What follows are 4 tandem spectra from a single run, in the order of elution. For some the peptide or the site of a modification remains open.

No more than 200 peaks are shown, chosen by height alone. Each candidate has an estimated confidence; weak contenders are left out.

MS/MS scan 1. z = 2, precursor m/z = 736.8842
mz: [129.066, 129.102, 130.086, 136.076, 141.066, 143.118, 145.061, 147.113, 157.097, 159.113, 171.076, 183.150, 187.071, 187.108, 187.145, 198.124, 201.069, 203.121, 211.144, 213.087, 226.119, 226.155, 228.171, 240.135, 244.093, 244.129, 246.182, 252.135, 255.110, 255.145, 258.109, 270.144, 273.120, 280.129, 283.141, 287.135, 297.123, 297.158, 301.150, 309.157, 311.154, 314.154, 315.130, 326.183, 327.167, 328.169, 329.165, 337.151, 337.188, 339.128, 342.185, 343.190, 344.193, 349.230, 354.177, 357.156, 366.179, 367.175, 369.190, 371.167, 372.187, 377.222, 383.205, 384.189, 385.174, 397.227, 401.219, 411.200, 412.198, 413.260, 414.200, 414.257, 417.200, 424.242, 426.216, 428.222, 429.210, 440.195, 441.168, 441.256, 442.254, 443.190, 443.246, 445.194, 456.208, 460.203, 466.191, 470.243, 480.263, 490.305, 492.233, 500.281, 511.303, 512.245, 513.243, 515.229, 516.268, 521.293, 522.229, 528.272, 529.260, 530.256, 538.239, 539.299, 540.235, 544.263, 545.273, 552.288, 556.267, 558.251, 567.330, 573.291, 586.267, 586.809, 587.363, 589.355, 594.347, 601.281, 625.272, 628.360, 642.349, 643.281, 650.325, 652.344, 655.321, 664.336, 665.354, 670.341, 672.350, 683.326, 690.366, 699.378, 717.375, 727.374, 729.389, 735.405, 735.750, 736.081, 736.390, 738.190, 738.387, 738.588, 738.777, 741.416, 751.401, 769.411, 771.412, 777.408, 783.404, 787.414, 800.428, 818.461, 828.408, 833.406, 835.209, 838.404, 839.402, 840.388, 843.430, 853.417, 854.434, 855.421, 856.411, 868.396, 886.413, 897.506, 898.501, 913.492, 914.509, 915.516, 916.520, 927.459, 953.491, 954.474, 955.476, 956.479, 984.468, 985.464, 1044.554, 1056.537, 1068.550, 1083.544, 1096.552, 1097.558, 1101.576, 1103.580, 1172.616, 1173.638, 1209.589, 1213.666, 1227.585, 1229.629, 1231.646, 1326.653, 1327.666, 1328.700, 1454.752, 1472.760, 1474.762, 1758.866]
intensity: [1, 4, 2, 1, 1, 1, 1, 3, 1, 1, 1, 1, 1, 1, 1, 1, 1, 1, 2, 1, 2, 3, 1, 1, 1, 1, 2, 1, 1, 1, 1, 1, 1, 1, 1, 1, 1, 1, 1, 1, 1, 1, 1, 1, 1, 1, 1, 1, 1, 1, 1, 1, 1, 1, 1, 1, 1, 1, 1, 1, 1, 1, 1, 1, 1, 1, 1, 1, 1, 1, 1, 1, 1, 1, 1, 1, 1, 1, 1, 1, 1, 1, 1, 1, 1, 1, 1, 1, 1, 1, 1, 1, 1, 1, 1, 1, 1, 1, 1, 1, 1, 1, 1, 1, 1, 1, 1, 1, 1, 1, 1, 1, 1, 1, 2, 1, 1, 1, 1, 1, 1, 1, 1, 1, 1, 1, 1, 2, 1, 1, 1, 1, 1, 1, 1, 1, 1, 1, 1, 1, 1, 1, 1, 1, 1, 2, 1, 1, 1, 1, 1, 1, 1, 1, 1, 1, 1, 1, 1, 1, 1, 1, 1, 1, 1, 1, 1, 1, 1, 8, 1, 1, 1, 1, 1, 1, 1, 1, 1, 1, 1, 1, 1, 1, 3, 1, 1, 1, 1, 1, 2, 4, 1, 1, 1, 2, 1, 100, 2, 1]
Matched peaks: y(1) (147.113), y(2) (246.182), y(3) (377.222), y(4) (490.305), y(5) (587.363), y(6) (690.366), y(7) (818.461), y(8) (915.516), y(9) (1044.554), y(10) (1101.576), y(11) (1172.616), y(11)^2+ (586.809), y(12) (1229.629), y(13) (1328.700), b(2) (145.061), b(3) (244.129), b(4) (301.150), b(5) (372.187), b(6) (429.210), b(7) (558.251), b(9) (783.404), b(10) (886.413), b(11)^2+ (492.233), b(12) (1096.552), b(13) (1227.585), b(14) (1326.653), y(1)-H2O (129.102), y(1)-NH3 (130.086), y(2)-H2O (228.171), y(7)-NH3^2+ (401.219), y(14)-H2O^2+ (699.378), b(3)-H2O (226.119), b(4)-H2O (283.141), b(5)-H2O (354.177), b(6)-H2O (411.200), b(7)-H2O (540.235), b(9)-H2O^2+ (383.205), b(10)-H2O (868.396), b(13)-H2O (1209.589), b(14)-NH3^2+ (655.321), a(5) (344.193), a(7) (530.256), a(12) (1068.550), parent (1472.760), AGE internal (258.109), CPL internal (314.154), GAGE internal (315.130), PKC internal (329.165), PLM internal (342.185), PKCP internal (426.216), PLMV internal (441.256), CPLM internal (445.194), PKCPL internal (539.299), PKCPLM internal (670.341), PLM internal iso1 (343.190), y(8) iso1 (916.520), b(12) iso1 (1097.558), b(14) iso1 (1327.666)
Interpretation: GSVGAGEPKCPLMVK
Probability: 99%
Could also be: none in contention
Error: +0.8 ppm | Bonds covered: 13 of 14 | Protein match: Transthyretin (TTR, O46375) | Observed mass: 1471.754 Da

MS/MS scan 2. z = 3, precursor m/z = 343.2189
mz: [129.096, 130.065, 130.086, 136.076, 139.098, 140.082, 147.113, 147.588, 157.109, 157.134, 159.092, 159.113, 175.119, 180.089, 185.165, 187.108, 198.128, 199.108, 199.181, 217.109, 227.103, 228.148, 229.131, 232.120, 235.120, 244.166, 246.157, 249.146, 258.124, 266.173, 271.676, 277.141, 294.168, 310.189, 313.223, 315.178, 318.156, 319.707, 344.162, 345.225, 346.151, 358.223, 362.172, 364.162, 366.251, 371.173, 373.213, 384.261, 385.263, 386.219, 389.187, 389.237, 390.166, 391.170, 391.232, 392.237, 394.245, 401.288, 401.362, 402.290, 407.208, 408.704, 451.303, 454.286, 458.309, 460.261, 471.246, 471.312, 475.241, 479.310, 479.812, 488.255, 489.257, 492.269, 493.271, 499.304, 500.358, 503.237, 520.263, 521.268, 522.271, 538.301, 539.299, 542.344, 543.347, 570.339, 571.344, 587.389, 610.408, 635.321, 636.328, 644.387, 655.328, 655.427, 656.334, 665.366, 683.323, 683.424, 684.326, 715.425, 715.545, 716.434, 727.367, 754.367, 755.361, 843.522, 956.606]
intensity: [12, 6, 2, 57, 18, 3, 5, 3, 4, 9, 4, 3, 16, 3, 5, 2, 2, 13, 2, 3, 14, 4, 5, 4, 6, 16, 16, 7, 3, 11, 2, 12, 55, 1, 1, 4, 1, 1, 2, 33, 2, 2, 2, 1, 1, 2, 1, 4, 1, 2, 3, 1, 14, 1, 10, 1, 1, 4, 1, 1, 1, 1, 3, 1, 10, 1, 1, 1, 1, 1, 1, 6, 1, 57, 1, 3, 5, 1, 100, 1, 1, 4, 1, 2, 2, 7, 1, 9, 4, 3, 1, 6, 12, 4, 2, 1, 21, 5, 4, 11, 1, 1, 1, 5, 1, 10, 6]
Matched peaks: y(1) (175.119), y(2) (246.157), y(3) (345.225), y(4) (458.309), y(5) (644.387), y(6) (715.425), y(7) (843.522), y(8) (956.606), b(3) (313.223), b(4) (384.261), b(5) (570.339), b(6) (683.424), y(1)-H2O (157.109), y(2)-H2O (228.148), y(2)-NH3 (229.131), b(4)-H2O (366.251), a(2) (157.134), a(5) (542.344), a(6) (655.427), KAW internal (386.219), LKAW internal (499.304), Imm-W (159.092), b(4) iso1 (385.263), b(5) iso1 (571.344), y(6) iso1 (716.434)
Interpretation: ALKAWLVAR
Probability: 75%
Could also be: none in contention
Observed mass: 1026.635 Da

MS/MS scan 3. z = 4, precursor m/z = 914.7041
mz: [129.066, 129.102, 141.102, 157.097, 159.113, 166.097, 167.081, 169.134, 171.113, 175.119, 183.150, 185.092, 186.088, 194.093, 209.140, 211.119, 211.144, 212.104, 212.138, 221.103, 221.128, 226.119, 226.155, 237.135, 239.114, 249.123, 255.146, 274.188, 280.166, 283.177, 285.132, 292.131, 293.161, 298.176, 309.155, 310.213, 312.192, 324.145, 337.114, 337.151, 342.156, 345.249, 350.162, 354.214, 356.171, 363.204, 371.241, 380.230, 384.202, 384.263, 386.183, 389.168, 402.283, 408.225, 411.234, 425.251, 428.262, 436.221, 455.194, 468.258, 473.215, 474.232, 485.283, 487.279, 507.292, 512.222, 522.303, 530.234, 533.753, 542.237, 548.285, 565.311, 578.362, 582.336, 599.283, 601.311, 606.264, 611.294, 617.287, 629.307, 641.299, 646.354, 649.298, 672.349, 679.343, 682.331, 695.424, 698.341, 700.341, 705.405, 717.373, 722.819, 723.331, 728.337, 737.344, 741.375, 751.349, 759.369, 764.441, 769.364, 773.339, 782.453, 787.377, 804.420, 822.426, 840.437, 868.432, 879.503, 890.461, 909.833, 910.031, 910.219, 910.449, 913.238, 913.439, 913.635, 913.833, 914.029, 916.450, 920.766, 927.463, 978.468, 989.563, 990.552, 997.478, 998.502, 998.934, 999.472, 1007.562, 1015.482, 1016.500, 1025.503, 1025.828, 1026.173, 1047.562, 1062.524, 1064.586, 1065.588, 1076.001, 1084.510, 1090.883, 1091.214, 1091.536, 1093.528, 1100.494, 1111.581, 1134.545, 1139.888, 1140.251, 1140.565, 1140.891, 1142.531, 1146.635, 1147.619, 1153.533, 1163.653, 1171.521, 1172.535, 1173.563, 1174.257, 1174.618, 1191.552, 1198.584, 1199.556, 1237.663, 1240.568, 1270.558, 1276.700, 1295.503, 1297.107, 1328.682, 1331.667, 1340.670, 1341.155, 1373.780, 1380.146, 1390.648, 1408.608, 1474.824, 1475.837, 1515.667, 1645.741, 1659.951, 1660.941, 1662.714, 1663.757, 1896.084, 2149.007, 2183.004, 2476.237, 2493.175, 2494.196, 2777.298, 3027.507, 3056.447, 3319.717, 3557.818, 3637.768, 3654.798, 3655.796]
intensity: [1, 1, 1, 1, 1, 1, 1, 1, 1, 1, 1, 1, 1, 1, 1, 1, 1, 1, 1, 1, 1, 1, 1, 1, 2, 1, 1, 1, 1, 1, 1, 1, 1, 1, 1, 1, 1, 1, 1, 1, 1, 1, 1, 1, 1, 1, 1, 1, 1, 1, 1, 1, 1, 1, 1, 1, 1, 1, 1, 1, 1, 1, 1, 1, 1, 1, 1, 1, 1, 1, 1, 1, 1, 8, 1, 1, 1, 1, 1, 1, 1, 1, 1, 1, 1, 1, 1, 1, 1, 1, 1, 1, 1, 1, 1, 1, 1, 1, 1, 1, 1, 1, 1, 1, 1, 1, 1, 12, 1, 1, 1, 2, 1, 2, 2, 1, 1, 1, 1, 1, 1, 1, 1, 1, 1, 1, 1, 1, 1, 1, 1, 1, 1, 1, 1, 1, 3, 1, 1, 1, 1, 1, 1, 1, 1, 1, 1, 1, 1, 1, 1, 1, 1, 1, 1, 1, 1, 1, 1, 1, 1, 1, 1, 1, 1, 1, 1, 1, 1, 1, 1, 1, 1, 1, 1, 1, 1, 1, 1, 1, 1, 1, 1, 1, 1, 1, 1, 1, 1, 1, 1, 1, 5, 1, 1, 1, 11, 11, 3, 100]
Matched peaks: y(1) (175.119), y(2) (274.188), y(3) (371.241), y(4) (428.262), y(5) (485.283), y(6) (582.336), y(7) (695.424), y(8) (782.453), y(9) (879.503), y(10) (1007.562), y(11) (1064.586), y(12) (1163.653), y(14) (1373.780), y(17) (1659.951), y(19) (1896.084), y(21)^3+ (705.405), y(25)^2+ (1237.663), y(30) (3027.507), y(33)^3+ (1090.883), b(2) (239.114), b(3) (386.183), b(4) (473.215), b(5) (530.234), b(6) (629.307), b(7) (700.341), b(19)^2+ (998.934), b(27) (2777.298), b(30)^3+ (1025.503), y(3)-NH3 (354.214), y(4)-NH3 (411.234), y(5)-NH3 (468.258), y(6)-NH3 (565.311), y(8)-H2O (764.441), y(10)-H2O (989.563), y(11)-NH3 (1047.562), y(12)-NH3 (1146.635), y(34)-H3PO4 (3319.717), b(2)-H2O (221.103), b(5)-H2O (512.222), b(6)-H2O (611.294), b(7)-H2O (682.331), b(8)-H3PO4 (769.364), b(9)-H3PO4 (868.432), b(10)-H3PO4 (997.478), b(11)-H3PO4 (1084.510), b(15)-H3PO4^2+ (722.819), b(16)-H3PO4 (1515.667), b(27)-H2O^2+ (1380.146), b(30)-H2O (3056.447), a(2) (211.119), a(6) (601.311), a(7) (672.349), parent-NH3^4+ (910.449), parent (3655.796), PGG internal (212.104), PSI-H2O internal (280.166), FSG internal (292.131), PSI internal (298.176), PGGP internal (309.155), PIV internal (310.213), TPI internal (312.192), AFH internal (356.171), FHV internal (384.202), PGGPV internal (408.225), b(30)^3+ iso1 (1025.828), y(11) iso1 (1065.588), y(33)^3+ iso1 (1091.214), y(17) iso1 (1660.941)
Interpretation: HTFSGVAS[Phospho]VESSSGEAFHVGKTPIVGQPSIPGGPVR
Probability: 40%
Could also be: HTFSGVASVES[Phospho]SSGEAFHVGKTPIVGQPSIPGGPVR (prob. 10%); HTFSGVASVESS[Phospho]SGEAFHVGKTPIVGQPSIPGGPVR (prob. 10%); HTFSGVASVESSS[Phospho]GEAFHVGKTPIVGQPSIPGGPVR (prob. 10%)
These differ only in where the modification sits.
Observed mass: 3654.787 Da

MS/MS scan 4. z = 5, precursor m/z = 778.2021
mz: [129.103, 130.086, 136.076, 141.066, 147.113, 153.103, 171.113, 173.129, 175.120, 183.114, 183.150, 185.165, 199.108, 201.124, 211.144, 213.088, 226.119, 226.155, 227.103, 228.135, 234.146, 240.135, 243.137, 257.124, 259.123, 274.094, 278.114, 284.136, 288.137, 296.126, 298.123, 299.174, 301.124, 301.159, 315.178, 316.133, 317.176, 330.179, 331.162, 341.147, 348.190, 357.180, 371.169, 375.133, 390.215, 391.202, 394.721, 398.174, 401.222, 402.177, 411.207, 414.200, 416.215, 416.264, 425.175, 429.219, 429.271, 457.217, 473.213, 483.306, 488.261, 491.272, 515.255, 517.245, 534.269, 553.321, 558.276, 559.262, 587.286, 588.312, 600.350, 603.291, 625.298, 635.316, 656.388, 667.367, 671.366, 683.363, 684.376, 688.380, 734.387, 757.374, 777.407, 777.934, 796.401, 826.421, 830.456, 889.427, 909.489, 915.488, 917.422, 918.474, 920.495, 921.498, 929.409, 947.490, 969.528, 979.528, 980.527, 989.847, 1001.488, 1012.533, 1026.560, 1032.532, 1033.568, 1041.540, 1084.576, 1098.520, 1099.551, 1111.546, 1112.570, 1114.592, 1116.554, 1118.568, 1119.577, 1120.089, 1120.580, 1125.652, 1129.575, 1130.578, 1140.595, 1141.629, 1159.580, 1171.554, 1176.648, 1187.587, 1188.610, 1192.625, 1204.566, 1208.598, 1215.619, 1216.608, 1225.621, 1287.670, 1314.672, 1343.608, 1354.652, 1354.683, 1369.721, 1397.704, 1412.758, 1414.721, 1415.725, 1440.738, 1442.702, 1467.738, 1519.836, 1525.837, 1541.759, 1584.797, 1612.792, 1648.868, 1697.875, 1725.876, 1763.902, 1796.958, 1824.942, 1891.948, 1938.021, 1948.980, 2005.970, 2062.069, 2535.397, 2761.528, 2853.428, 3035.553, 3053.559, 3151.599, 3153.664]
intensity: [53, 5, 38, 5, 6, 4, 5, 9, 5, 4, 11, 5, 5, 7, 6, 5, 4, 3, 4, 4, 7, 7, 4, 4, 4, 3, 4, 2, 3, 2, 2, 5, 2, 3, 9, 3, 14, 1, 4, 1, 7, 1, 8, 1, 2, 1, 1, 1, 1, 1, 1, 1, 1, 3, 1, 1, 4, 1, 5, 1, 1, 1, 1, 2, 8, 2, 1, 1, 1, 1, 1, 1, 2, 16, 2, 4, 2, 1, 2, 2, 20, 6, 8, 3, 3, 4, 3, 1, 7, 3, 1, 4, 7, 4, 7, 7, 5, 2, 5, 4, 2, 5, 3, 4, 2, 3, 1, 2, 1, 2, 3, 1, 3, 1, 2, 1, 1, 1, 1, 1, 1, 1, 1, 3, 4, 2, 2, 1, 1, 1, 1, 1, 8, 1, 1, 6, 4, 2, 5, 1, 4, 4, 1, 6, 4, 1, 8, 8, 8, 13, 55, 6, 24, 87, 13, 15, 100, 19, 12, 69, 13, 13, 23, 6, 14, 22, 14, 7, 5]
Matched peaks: y(1) (147.113), y(2) (234.146), y(3) (348.190), y(4) (534.269), y(5) (635.316), y(6) (734.387), y(8) (920.495), y(9) (1033.568), y(14) (1519.836), y(15) (1648.868), y(16) (1763.902), y(18) (1891.948), y(19) (1948.980), y(20) (2062.069), b(5) (473.213), b(9) (929.409), b(13) (1343.608), b(14) (1442.702), b(15) (1541.759), b(16) (1612.792), b(17) (1725.876), b(18) (1824.942), b(19) (1938.021), b(19)^2+ (969.528), b(23)^2+ (1119.577), b(29) (2853.428), b(31) (3053.559), b(33)^3+ (1084.576), y(1)-H2O (129.103), y(1)-NH3 (130.086), y(3)-H2O (330.179), y(3)-NH3 (331.162), y(4)-NH3 (517.245), y(4)-NH3^2+ (259.123), b(31)-H2O (3035.553), a(16) (1584.797), a(17) (1697.875), a(18) (1796.958), VA internal (171.113), LS-CO internal (173.129), LS-H2O internal (183.114), PI-CO internal (183.150), LS internal (201.124), PI internal (211.144), LGG internal (228.135), TW internal (288.137), LGGA internal (299.174), GTR internal (315.178), TWN internal (402.177), PIMD internal (457.217), y(8) iso1 (921.498)
Interpretation: GDSGRPIMDNSGRVVAIVLGGADEGTRTALSVVTWNSK selected as M+1
Probability: 99%
Could also be: none in contention
Bonds covered: 22 of 37 | Observed mass: 3885.974 Da (M+1 peak)

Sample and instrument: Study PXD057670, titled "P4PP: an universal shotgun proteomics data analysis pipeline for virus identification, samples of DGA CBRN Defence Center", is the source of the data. A shotgun proteomics data analysis pipeline and database were developed to identify human-infectious virus species from proteomic data. For evaluation, supernatants of Vero cell cultures infected with three Togaviridae (Rio Negro, Sindbis and Pixuna virus) and a negative sample were analysed. The protease used was trypsin. Note that the instrument was Q Exactive.